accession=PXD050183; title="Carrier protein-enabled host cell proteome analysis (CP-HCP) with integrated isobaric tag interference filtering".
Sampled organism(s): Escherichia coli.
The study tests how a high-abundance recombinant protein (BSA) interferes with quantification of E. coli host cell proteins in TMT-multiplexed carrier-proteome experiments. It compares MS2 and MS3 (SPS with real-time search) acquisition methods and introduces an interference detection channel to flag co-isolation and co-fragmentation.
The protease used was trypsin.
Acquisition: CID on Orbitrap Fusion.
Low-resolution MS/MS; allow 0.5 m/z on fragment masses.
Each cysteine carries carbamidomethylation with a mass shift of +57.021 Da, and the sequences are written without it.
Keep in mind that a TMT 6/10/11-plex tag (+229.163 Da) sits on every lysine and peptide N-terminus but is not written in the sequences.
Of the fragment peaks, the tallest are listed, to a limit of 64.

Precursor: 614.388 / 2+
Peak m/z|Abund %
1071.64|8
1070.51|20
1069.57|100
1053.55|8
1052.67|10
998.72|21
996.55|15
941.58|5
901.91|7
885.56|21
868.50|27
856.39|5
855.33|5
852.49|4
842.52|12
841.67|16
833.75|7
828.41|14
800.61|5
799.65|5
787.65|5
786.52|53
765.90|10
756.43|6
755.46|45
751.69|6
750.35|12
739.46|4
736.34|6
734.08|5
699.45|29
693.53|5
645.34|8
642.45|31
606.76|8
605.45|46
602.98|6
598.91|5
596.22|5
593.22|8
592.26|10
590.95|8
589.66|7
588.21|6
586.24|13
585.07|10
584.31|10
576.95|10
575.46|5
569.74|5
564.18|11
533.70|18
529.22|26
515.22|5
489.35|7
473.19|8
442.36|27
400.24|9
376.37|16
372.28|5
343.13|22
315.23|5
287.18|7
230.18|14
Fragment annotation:
287.18 b1
343.13 y3-NH3
372.28 a2
400.24 b2
473.19 y4
529.22 b3
586.24 y5
605.45 precursor-H2O²⁺
642.45 b4
699.45 y6
755.46 b5
756.43 b5 iso1
828.41 y7
868.50 b6
941.58 y8
996.55 b7
1053.55 b8
Peptide candidates:
* GLEIILQGR - 99%
PTMs: only the fixed ones
Chemical formula: C52[13C]4H99N14[15N]O15
Calculated mass: 1226.7550 Da
Cleavages seen: 8 of 8
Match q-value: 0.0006
From protein: Hydrogenase-1 large chain (hyaB, P0ACD8)
Species: Escherichia coli
Neutral mass: 1226.761 Da
Order taken from the database: none